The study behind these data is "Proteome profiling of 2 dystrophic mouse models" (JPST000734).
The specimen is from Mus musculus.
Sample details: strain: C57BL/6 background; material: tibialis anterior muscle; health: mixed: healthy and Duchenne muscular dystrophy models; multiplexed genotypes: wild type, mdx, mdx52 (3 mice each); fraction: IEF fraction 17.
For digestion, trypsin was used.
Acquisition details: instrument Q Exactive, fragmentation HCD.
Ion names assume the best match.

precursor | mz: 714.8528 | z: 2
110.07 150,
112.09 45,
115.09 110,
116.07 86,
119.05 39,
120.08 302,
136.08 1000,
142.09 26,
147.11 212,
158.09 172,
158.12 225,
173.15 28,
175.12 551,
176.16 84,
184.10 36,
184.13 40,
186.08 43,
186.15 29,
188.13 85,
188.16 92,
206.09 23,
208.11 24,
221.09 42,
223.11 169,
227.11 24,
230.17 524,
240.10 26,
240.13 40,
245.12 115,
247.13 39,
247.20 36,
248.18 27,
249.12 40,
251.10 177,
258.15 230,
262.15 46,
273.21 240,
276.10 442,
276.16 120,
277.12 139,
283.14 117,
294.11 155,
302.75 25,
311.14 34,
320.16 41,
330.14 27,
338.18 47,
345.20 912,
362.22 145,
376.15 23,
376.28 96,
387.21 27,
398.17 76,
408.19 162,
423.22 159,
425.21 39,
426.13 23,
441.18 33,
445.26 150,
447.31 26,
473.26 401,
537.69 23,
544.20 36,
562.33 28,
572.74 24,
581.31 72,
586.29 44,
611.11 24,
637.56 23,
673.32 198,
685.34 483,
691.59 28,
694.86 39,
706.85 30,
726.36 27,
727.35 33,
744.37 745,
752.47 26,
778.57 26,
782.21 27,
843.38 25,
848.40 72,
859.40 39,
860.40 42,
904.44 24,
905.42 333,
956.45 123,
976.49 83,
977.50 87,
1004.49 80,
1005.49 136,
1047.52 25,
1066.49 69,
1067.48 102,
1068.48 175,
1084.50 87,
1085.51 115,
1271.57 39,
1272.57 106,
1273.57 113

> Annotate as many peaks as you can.
y1	175.12
y2	262.15
y3	425.21
y5	581.31
y6	744.37
y7	859.40
y8	956.45
y9	1084.50
b1	345.20
b2	473.26
b4	685.34
b5	848.40
b6	905.42
b7	1004.49
y1-NH3	158.09
y2-NH3	245.12
y3-NH3	408.19
y6-H2O	726.36
y9-H2O	1066.49
y9-NH3	1067.48
a2	445.26
a7	976.49
internal YG	221.09
internal YS-CO	223.11
internal YS	251.10
internal YGV	320.16
internal PDY	376.15
Imm-R-NH3	112.09
Imm-Y	136.08
intact tag	230.17
y7 iso1	860.40
a7 iso1	977.50
y9 iso1	1085.51

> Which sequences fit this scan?
(+229.16)-DQPDYGVYSR
Confidence: high
Other contenders: n/a

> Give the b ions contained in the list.
b1, b2, b4, b5, b6 and b7.